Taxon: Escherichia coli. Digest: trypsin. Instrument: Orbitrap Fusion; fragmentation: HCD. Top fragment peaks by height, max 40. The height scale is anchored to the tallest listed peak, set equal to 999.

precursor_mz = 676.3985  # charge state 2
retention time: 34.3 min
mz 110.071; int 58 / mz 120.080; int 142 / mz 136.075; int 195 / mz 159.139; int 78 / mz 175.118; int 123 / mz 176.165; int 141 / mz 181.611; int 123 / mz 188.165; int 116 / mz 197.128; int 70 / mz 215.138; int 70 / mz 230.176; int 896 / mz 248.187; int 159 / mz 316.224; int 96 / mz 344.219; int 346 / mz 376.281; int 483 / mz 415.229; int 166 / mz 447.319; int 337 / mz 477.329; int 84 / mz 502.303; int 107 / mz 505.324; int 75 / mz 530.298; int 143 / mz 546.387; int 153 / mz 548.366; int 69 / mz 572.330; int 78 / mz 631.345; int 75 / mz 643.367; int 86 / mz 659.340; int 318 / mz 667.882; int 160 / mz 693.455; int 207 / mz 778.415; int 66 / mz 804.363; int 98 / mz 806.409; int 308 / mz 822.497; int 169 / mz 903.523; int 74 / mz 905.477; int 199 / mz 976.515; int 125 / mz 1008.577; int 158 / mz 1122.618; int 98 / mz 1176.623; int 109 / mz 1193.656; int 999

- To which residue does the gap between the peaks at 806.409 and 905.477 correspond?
  They sit 99.068 apart, and that matches valine (V) (residue mass 99.068).

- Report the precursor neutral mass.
  It is 1350.782 Da, since (m/z − 1.00728) × 2 gives that value.

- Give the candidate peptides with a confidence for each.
  [TMT6plex]-NWEFVAK[TMT6plex]
Chance of being right: 99%

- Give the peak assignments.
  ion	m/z
y1	376.28
y2	447.32
y3	546.39
y4	693.46
y5	822.50
y6	1008.58
b1	344.22
b2	530.30
b3	659.34
b4	806.41
b5	905.48
b6	976.52
a1	316.22
a2	502.30
a3	631.35
a4	778.42
parent-NH3++	667.88
F immonium	120.08

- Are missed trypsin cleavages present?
  There are none.

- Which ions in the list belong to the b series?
  b1, b2, b3, b4, b5 and b6.